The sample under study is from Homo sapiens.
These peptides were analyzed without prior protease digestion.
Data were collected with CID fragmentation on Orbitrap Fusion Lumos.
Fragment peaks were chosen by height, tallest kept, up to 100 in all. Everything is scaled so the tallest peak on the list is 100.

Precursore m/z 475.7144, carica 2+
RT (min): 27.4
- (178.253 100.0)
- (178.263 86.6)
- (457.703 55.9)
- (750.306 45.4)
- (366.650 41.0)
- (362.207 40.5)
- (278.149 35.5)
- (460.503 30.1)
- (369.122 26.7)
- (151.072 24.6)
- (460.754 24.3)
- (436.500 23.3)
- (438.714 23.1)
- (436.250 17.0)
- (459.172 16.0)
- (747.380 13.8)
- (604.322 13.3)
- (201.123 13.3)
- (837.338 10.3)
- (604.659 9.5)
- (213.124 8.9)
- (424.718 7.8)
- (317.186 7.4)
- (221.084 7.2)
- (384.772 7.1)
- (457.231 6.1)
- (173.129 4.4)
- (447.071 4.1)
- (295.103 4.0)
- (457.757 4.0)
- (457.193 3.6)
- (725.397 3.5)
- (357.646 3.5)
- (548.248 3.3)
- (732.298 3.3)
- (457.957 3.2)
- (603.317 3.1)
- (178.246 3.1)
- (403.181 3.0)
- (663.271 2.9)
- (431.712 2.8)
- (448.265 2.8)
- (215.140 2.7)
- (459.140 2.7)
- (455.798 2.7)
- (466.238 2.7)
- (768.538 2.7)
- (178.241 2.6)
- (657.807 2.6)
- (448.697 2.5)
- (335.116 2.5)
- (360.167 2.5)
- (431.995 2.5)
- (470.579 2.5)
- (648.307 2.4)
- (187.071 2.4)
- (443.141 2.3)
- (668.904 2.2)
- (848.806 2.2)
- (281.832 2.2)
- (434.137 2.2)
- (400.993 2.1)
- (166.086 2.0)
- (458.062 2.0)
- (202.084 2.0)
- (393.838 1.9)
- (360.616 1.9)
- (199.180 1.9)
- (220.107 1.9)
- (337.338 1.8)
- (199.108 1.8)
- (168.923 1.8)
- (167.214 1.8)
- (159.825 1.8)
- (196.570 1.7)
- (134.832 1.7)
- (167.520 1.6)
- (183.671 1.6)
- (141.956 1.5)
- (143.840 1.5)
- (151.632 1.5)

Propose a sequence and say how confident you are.
  LSSDTSGHF (0.99)

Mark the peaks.
166.09 y1; 173.13 a2; 201.12 b2; 360.17 y3; 366.65 y7-H2O^2; 403.18 b4; 548.25 y5; 663.27 y6; 732.30 y7-H2O; 750.31 y7; 837.34 y8

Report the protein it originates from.
Annexin A6 (ANXA6, P08133), residues 489 to 497.

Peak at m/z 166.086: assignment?
mz=166.086; ion=y1; description=the last residue (F), charge 1+

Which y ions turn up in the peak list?
y1, y3, y5, y6, y7 and y8.